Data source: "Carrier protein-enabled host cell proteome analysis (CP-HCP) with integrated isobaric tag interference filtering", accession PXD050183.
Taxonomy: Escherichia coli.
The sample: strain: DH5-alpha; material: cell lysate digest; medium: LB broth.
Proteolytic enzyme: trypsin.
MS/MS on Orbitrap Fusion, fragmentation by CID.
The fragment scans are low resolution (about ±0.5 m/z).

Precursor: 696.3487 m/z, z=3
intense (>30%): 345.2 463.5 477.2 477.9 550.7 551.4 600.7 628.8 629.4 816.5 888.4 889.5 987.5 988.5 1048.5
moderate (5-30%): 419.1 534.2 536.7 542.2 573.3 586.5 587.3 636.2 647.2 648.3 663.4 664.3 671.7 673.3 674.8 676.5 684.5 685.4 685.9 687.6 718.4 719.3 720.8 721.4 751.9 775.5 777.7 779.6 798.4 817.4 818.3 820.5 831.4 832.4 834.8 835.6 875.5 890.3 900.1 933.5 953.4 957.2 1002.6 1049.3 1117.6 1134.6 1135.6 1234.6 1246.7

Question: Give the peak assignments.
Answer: y3 +EDR at 419.1, y4 +D at 534.2, y5 +I at 647.2, y6 +A at 718.4, y7 +L at 831.4, y8 +G at 888.4, y9 +V at 987.5, y10 +F at 1134.6, y11(2+) +H at 636.2, b4 at 586.5, b6 +DD at 816.5, b7 +H at 953.4, b7(2+) at 477.2, b8(2+) +F at 550.7, b9(2+) +V at 600.7, b10(2+) +G at 628.8, b12(2+) +LA at 720.8, b13(2+) +I at 777.7, b16(2+) +DED at 957.2, b6-H2O at 798.4, b11-H2O(2+) at 676.5, a5 at 673.3, b4+i at 587.3, y5+i at 648.3, b6+i at 817.4, y8+i at 889.5, y9+i at 988.5

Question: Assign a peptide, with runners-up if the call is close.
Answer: [+229.1629]-GLADDDHFVGLAIDEDR - 0.99